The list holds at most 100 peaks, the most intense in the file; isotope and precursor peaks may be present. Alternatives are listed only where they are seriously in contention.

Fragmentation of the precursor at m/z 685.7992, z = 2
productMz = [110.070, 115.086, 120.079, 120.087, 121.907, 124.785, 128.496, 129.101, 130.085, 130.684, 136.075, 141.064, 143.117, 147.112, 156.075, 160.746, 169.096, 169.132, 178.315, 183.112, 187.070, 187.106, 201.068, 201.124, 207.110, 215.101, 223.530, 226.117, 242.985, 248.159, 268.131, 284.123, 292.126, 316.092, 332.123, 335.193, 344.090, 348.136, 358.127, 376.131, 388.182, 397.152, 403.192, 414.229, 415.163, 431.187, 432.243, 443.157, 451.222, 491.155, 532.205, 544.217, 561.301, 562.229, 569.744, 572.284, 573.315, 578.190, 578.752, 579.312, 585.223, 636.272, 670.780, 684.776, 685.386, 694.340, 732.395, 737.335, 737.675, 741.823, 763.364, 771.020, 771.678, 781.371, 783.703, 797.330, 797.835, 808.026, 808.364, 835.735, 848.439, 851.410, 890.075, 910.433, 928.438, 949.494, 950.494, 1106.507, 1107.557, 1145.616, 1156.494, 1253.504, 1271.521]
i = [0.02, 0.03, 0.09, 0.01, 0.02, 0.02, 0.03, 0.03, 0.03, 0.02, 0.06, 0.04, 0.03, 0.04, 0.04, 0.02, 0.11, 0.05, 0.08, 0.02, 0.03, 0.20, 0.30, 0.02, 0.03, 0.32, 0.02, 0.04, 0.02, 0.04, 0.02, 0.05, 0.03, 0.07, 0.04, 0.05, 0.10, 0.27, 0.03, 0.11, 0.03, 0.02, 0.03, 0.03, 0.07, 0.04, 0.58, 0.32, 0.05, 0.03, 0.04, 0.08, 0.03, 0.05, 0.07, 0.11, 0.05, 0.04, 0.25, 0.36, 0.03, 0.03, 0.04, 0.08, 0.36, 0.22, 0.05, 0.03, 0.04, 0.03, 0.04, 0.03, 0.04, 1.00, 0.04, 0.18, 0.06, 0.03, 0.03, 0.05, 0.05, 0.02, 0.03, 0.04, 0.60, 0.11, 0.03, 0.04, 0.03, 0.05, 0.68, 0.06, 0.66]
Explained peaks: F immonium at 120.079 | y1-H2O at 129.101 | y1-NH3 at 130.085 | y1 at 147.112 | a2 at 187.106 | b2 at 215.101 | y2 at 248.159 | y3 at 335.193 | internal DC[Nethylmaleimide] at 344.090 | internal C[Nethylmaleimide]F-CO at 348.136 | internal C[Nethylmaleimide]F at 376.131 | y4-H2O at 414.229 | a3 at 415.163 | y4 at 432.243 | b3 at 443.157 | internal DC[Nethylmaleimide]F at 491.155 | y5-H2O at 561.301 | y9-H2O^2 at 569.744 | internal DC[Nethylmaleimide]FS at 578.190 | y9^2 at 578.752 | y5 at 579.312 | y10^2 at 636.272 | y6 at 694.340 | y7-H2O at 763.364 | y7 at 781.371 | y8-H2O at 910.433 | y8 at 928.438 | y9 at 1156.494 | y10-H2O at 1253.504 | y10 at 1271.521
Candidates, best first:
1) VDC[Nethylmaleimide]FSDFPSTK | very strong, 99%
Molecular formula: C61H87N13O21S; Monoisotopic mass: 1369.5860 Da; Error: -1.6 ppm; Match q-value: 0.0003; Neutral mass: 1369.584 Da

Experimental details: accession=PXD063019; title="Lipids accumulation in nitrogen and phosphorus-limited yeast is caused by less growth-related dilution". Species in the dataset: Yarrowia lipolytica and Rhodotorula toruloides. Proteolysis was carried out with trypsin. Fragmented using HCD.